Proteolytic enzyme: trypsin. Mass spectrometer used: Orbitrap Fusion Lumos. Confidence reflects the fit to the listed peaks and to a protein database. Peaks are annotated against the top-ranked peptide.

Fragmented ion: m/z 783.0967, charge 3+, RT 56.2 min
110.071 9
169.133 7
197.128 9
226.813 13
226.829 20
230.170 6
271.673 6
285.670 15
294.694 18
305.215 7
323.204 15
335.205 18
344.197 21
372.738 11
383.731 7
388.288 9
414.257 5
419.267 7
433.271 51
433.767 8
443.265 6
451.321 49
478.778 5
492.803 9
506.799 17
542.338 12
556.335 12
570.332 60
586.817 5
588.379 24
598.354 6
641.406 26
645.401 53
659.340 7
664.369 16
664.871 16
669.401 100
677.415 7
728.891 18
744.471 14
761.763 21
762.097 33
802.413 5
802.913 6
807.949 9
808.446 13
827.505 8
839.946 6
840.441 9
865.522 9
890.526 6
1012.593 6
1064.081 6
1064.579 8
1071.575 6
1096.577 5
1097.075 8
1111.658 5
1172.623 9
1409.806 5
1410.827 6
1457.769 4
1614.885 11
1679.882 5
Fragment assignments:
110.071  immonium H
169.133  internal VP-CO
197.128  internal VP
285.670  b(2)^2+
294.694  y(2)^2+
305.215  tag ion
323.204  y(3)^2+
335.205  b(3)^2+
344.197  internal PVF
372.738  y(4)^2+
383.731  b(4)^2+
433.271  b(1)
443.265  internal VPVF
451.321  y(1)
506.799  b(6)^2+
542.338  a(2)
556.335  b(7)^2+
570.332  b(2)
588.379  y(2)
641.406  a(3)
645.401  y(3)
659.340  y(9)-H2O^2+
664.369  b(9)^2+
664.871  b(9)^2+ 13C
669.401  b(3)
728.891  b(10)^2+
744.471  y(4)
761.763  precursor-CH4SO^3+
762.097  precursor-CH4SO^3+ 13C
802.413  b(11)^2+
802.913  b(11)^2+ 13C
807.949  y(12)-CH4SO^2+
808.446  y(12)-CH4SO^2+ 13C
827.505  y(5)-CH4SO
839.946  y(12)^2+
840.441  y(12)^2+ 13C
865.522  b(5)
1012.593  b(6)
1071.575  y(7)-CH4SO
1111.658  b(7)
1172.623  y(8)-CH4SO
1614.885  y(12)-CH4SO
Putative peptide: [TMTpro]-QHVPVFVTDEM[Oxidation]VGHK[TMTpro] 0.99
Elemental formula: C93[13C]14H169N23[15N]4O29S; Calculated monoisotopic mass: 2346.2651 Da; Explained intensity: 83%; Backbone bonds with an ion: 13 of 14; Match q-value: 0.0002; Order not fixed by the main ion series: T8-D9